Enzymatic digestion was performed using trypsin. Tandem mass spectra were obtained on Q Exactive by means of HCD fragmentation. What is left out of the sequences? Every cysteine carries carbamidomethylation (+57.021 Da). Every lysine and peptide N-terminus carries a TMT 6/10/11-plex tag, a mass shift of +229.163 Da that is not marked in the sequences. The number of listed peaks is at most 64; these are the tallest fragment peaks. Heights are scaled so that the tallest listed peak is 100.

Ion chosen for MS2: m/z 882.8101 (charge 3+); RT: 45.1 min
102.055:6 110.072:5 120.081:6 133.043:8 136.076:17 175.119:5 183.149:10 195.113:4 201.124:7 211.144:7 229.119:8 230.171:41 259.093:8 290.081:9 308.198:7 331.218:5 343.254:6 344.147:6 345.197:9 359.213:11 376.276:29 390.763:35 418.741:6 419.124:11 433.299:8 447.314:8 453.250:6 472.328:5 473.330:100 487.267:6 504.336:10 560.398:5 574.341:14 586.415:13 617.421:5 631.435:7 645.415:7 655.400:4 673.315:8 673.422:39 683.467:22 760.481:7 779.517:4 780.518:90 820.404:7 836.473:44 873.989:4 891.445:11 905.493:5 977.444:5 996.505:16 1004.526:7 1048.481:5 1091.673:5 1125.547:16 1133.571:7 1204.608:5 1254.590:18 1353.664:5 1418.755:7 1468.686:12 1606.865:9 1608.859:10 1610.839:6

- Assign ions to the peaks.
  376.276 -> y1 +K, 473.330 -> y2 +P, 586.415 -> y3 +L, 683.467 -> y4 +P, 780.518 -> y5 +P, 390.763 -> y5++, 343.254 -> b1 +L, 574.341 -> b4 +SGS, 836.473 -> b6 +VY, 996.505 -> b7 +C, 1125.547 -> b8 +E, 1254.590 -> b9 +E, 1353.664 -> b10 +V, 1468.686 -> b11 +D, 655.400 -> b5-H2O, 183.149 -> internal PL-CO, 195.113 -> internal PP, 201.124 -> internal EV-CO, 211.144 -> internal PL, 229.119 -> internal EV, 259.093 -> internal EE, 290.081 -> internal CE, 308.198 -> internal PPL, 344.147 -> internal EVD, 419.124 -> internal CEE, 102.055 -> immonium E, 133.043 -> immonium C(cam), 136.076 -> immonium Y, 230.171 -> whole tag

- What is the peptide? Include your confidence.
  1. LSGSVYCEEVDIDAVPPLPK - very strong, 99%

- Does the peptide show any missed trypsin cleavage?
  Missed cleavages: none.

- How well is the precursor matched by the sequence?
  Calculated m/z: 882.8082; error: +2.1 ppm.

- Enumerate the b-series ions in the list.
  b1, b4, b6, b7, b8, b9, b10 and b11.

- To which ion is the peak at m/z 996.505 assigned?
  Ion: b7. m/z: 996.505. Corresponds to the first 7 residues (LSGSVYC), charge 1+.